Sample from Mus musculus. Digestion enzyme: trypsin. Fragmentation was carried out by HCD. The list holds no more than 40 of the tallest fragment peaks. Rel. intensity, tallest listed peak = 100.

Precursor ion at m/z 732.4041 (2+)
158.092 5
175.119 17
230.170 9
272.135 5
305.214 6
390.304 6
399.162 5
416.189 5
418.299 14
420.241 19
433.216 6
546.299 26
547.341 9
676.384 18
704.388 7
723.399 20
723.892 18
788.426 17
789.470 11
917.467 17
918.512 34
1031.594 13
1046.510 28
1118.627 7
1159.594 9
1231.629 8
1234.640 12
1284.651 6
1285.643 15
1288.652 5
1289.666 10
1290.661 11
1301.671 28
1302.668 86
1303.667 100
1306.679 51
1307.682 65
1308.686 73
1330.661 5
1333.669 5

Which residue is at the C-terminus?
It is arginine (R).

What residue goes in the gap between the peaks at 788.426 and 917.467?
That is a gap of 129.041, so it matches glutamate (E) (residue mass 129.043).

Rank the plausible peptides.
[+304.2071]-LEELELSGNR
Certainty: 0.99
Competing matches: none

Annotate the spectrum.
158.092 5 y1-NH3
175.119 17 y1
230.170 9 none
272.135 5 y2-NH3
305.214 6 intact tag
390.304 6 a1
399.162 5 none
416.189 5 y4-NH3
418.299 14 b1
420.241 19 none
433.216 6 y4
546.299 26 y5
547.341 9 b2
676.384 18 b3
704.388 7 none
723.399 20 prec-H2O²⁺
723.892 18 prec-NH3²⁺
788.426 17 y7
789.470 11 b4
917.467 17 y8
918.512 34 b5
1031.594 13 b6
1046.510 28 y9
1118.627 7 b7
1159.594 9 none
1231.629 8 none
1234.640 12 none
1284.651 6 none
1285.643 15 none
1288.652 5 none
1289.666 10 none
1290.661 11 none
1301.671 28 none
1302.668 86 none
1303.667 100 none
1306.679 51 none
1307.682 65 none
1308.686 73 none
1330.661 5 none
1333.669 5 none

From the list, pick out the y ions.
y1, y4, y5, y7, y8 and y9.

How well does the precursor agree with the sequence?
The theoretical m/z is 732.4049, which gives an error of -1.1 ppm.

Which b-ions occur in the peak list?
b1, b2, b3, b4, b5, b6 and b7.